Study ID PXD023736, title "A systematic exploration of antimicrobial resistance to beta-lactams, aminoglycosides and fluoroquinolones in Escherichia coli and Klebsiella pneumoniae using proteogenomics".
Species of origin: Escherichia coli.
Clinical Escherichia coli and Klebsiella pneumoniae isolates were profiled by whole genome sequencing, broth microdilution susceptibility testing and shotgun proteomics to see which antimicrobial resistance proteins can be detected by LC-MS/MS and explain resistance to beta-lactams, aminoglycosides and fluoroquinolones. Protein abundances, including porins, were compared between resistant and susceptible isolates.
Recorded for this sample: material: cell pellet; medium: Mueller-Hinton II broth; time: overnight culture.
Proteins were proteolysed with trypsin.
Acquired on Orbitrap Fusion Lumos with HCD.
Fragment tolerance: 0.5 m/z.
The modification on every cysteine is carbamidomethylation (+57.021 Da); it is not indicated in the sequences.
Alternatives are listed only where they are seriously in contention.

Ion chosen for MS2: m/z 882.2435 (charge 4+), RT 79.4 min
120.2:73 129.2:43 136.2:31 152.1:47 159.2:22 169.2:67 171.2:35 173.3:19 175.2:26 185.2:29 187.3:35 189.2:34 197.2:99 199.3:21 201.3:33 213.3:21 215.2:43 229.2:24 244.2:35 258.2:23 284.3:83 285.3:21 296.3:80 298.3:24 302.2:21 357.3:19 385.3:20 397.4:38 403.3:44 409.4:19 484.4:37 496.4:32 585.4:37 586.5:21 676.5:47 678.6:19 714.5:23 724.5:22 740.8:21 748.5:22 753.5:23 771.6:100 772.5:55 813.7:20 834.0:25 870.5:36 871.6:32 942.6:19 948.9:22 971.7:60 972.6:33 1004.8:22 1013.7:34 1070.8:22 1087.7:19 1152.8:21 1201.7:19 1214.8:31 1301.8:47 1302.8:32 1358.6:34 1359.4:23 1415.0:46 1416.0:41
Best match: STLTPVVISNMDEIKELIKLSGSVTVGETPVIR, 99%
Chemical formula: C155H269N39O51S | Share of listed intensity explained: 44% | Measured neutral mass: 3524.945 Da
Interpreted peaks:
175.2  y1 +R
484.4  y4 +PVI
585.4  y5 +T
714.5  y6 +E
771.6  y7 +G
870.5  y8 +V
971.7  y9 +T
1070.8  y10 +V
1214.8  y12 +GS
1301.8  y13 +S
1013.7  y19²⁺
676.5  y19³⁺
1358.6  y25²⁺
189.2  b2 +ST
302.2  b3 +L
403.3  b4 +T
753.5  y7-H2O
1004.8  y19-H2O²⁺
171.2  b2-H2O
284.3  b3-H2O
385.3  b4-H2O
1415.0  y14 or y26²⁺
772.5  y7 isotope
972.6  y9 isotope
1302.8  y13 isotope